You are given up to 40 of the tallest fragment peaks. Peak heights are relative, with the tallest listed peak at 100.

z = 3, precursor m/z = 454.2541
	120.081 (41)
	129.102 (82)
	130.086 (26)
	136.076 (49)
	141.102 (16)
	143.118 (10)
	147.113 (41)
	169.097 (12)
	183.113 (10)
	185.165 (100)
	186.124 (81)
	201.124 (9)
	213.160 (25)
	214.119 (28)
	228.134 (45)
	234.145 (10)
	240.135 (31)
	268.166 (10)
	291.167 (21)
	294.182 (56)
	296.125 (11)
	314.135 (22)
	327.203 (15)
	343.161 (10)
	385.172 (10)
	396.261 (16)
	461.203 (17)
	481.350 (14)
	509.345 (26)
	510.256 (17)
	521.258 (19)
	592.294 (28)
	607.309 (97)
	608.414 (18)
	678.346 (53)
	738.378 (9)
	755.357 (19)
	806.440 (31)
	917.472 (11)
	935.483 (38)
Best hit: VLNVEKAPSEFK
Confidence in the match: 99%
Modified residues: none
Calculated mass: 1359.7398 Da
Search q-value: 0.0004
Source protein: Glutaredoxin-dependent peroxiredoxin (BVRB_5g123970, A0A0J8B8Y7)
Location: 177-188
Species: Beta vulgaris
Observed mass: 1359.740 Da
What each peak is: 120.081: imm. F, 129.102: y1-H2O, 130.086: y1-NH3, 141.102: int(AP-CO), 147.113: y1, 169.097: int(AP), 185.165: a2, 186.124: int(NV-CO), 213.160: b2, 214.119: int(NV), 228.134: int(LN), 294.182: y2, 296.125: int(PSE-H2O), 314.135: int(PSE), 327.203: b3, 343.161: int(NVE), 385.172: int(APSE), 461.203: int(PSEF), 510.256: y4, 607.309: y5, 678.346: y6, 806.440: y7, 917.472: y8-H2O, 935.483: y8

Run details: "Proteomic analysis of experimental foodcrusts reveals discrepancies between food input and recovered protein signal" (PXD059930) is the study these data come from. Enzyme used for proteolysis: trypsin. Spectra were recorded on Orbitrap Fusion using HCD fragmentation.